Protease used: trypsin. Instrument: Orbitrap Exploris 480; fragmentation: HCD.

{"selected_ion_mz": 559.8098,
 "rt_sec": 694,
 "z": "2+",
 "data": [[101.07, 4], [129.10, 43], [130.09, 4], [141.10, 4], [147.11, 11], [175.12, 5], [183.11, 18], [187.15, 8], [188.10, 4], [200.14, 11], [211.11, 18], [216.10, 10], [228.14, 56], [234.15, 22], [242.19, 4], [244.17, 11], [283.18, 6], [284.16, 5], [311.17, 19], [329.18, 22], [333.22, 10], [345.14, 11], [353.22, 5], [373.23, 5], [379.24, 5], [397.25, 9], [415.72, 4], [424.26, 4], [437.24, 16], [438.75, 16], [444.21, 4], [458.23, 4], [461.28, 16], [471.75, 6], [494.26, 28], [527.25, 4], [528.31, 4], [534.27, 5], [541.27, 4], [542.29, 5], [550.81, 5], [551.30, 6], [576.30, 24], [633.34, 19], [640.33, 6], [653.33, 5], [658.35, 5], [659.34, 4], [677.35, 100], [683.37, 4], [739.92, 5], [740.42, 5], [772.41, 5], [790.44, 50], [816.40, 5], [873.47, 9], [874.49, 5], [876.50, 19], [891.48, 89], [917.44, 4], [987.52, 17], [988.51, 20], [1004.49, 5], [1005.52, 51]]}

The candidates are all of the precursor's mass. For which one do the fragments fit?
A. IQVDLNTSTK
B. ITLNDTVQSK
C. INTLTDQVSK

Result: C, INTLTDQVSK.

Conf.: 99%
Fragment ions:
y1	147.11
y2	234.15
y3	333.22
y4	461.28
y5	576.30
y6	677.35
y7	790.44
y8	891.48
y9	1005.52
b2	228.14
b3	329.18
b6	658.35
y1-H2O	129.10
y1-NH3	130.09
y6-H2O	659.34
y8-H2O	873.47
y8-H2O 2+	437.24
y9-H2O	987.52
y9-NH3	988.51
y9-H2O 2+	494.26
b2-NH3	211.11
b3-H2O	311.17
b4-H2O	424.26
b6-H2O	640.33
a2	200.14
precursor-H2O 2+	550.81
precursor-NH3 2+	551.30
int NT-CO	188.10
int NT	216.10
int TDQ	345.14
int TDQV	444.21
imm(Q)	101.07